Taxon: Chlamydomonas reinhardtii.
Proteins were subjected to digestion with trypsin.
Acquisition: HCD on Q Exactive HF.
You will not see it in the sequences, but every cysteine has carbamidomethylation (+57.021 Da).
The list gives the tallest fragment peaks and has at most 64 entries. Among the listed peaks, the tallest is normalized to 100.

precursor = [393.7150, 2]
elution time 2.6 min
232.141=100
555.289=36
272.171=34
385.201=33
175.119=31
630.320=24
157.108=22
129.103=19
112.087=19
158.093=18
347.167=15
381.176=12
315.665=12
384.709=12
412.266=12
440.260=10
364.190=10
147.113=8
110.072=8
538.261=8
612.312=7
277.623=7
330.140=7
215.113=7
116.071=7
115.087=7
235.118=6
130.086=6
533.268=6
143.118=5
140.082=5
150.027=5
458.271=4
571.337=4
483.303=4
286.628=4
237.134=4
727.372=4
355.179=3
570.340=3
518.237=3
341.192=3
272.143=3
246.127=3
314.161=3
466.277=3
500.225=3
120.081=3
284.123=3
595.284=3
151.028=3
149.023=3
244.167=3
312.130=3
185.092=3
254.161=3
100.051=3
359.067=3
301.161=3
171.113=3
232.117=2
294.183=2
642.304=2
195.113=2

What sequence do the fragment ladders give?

The precursor at m/z 393.7150, charge 2+, has a neutral mass of 785.415 Da.

y ions in order from the C-terminus, measured from water plus a proton (19.018):
y1 175.119: +156.101 = R
y2 232.141: +57.022 = G
y3 347.167: +115.026 = possibly D
y5 533.268: +186.101 = a gap (could be S + V, in either order)
y6 630.320: +97.052 = P
Last y ion to whole peptide (MH+): 156.10 = R

From the N-terminus, the b series, with one proton (1.007) as its origin:
b2 254.161: +253.154 = a gap (could be P + R, in either order)
b3 341.192: +87.031 = S
b4 440.260: +99.068 = V
b5 555.289: +115.029 = possibly D
b6 612.312: +57.023 = G
The last b ion falls 156.10 short of MH+ minus water, which corresponds to R

What the steps support is RPSV(115.029 Da)GR; they leave the rest open.

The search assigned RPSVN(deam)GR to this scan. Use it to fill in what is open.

- N(deam): calculated 115.027, observed 115.029
The whole peptide comes to 785.414 Da, against 785.415 measured.

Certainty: 99%
Annotated peaks: Imm-R-NH3 at 112.09 | y(1)-H2O at 157.11 | y(1)-NH3 at 158.09 | y(1) at 175.12 | int PS at 185.09 | y(2)-NH3 at 215.11 | y(2) at 232.14 | b(2)-NH3 at 237.13 | b(2) at 254.16 | y(6)++ at 315.67 | y(3)-NH3 at 330.14 | b(3) at 341.19 | y(3) at 347.17 | parent-H2O++ at 384.71 | parent-NH3++ at 385.20 | a(4) at 412.27 | b(4) at 440.26 | y(5) at 533.27 | b(5)-NH3 at 538.26 | b(5) at 555.29 | b(6)-NH3 at 595.28 | b(6) at 612.31 | y(6) at 630.32